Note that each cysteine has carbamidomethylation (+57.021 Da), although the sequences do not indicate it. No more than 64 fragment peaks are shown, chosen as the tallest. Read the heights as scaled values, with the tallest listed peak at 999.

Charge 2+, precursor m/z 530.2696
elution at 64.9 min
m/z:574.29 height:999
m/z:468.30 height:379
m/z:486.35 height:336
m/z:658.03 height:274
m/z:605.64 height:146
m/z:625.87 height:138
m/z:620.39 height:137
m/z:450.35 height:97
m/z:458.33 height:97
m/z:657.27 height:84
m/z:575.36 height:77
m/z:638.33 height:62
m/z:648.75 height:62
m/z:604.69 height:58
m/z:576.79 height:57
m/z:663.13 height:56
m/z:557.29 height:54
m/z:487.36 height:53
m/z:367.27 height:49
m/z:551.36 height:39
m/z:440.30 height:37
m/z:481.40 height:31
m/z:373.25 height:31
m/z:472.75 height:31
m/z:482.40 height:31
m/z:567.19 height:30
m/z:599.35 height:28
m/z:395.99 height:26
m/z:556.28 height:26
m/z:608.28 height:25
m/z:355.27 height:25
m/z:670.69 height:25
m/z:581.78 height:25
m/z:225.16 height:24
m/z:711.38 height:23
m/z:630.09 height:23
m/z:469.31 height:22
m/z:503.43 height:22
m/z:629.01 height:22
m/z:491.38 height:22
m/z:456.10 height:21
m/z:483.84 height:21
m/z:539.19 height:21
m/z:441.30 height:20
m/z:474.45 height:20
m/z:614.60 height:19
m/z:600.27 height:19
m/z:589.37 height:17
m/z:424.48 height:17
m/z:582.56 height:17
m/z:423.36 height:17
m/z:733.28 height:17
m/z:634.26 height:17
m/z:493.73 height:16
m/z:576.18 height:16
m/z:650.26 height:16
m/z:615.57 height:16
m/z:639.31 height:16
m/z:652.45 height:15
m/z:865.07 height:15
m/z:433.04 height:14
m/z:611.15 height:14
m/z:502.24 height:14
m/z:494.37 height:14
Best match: LATSIPQSNE (confidence 0.90)
Mods: none
Elemental formula: C44H74N12O18
Mass error: +0.2 ppm
Intensity explained: 51%
Bond coverage: 3 of 9
From protein: Cytoplasmic 60S subunit biogenesis factor SPCC550.15c (SPCC550.15c, O59811)
Observed mass: 1058.525 Da
Peak annotations:
- y5, 574.29
- b4, 373.25
- b5, 486.35
- b7, 711.38
- y5-H2O, 556.28
- y5-NH3, 557.29
- b4-H2O, 355.27
- b5-H2O, 468.30
- a5, 458.33
- b5-H2O M+1, 469.31
- b5 M+1, 487.36
- y5 M+1, 575.36

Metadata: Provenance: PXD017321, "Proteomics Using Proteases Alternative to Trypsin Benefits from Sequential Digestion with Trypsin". Sample: Schizosaccharomyces pombe OY26. Sample details: strain: oy26; material: whole cell lysate; extract: in-gel digest with GluC. Digestion: Glu-C. Fragmentation was carried out by CID, with LTQ Orbitrap Elite as the instrument. Fragments were measured at unit resolution, so match them within 0.5 m/z.